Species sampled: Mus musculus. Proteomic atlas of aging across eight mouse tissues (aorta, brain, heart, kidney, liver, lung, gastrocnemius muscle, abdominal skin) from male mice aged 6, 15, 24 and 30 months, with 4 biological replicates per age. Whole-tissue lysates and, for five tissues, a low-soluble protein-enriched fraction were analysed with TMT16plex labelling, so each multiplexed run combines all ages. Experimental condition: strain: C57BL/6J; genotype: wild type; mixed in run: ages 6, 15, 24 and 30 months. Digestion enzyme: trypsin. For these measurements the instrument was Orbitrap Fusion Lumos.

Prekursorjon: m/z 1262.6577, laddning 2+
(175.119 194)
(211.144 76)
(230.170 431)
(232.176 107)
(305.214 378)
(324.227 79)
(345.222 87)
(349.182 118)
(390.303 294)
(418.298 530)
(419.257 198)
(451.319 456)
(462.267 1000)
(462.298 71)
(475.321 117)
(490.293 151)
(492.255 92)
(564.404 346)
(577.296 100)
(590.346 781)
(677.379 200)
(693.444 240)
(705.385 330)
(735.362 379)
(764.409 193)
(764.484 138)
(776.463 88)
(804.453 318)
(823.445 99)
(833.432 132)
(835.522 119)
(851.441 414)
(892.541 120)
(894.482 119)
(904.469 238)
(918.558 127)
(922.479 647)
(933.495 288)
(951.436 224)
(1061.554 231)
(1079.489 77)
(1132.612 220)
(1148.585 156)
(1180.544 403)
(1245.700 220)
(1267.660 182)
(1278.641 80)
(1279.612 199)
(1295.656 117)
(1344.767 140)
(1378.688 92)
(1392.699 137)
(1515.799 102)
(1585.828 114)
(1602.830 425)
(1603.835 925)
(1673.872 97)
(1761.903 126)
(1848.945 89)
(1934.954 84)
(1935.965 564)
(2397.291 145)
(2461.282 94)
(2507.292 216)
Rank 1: (+304.21)-LGDSSSAPLLVTQSEGTDLSSR [0.99]
Modifications: a TMTpro tag on the N-terminus; Elemental formula: C99[13C]7H179N27[15N]2O41; Monoisotopic mass: 2523.2989 Da; Precursor mass error: +0.8 ppm; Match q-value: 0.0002; Organism: Mus musculus; Precursor neutral mass: 2523.301 Da; Residues the ladder does not order: P8-L9, S14-E15, G16-T17
Peaks accounted for:
ion	m/z
y1	175.12
internal-PL	211.14
cleaved tag	305.21
internal-PLL	324.23
y3	349.18
a1	390.30
b1	418.30
y4	462.27
b2	475.32
y5	577.30
b3	590.35
b4	677.38
y7	735.36
b5	764.41
a6	823.45
b6-18	833.43
b6	851.44
a7	894.48
b7-18	904.47
b7	922.48
y9	951.44
y10	1079.49
b9	1132.61
y11	1180.54
b10	1245.70
y12	1279.61
b11	1344.77
y13	1392.70
y15	1602.83
y16	1673.87
y19	1934.95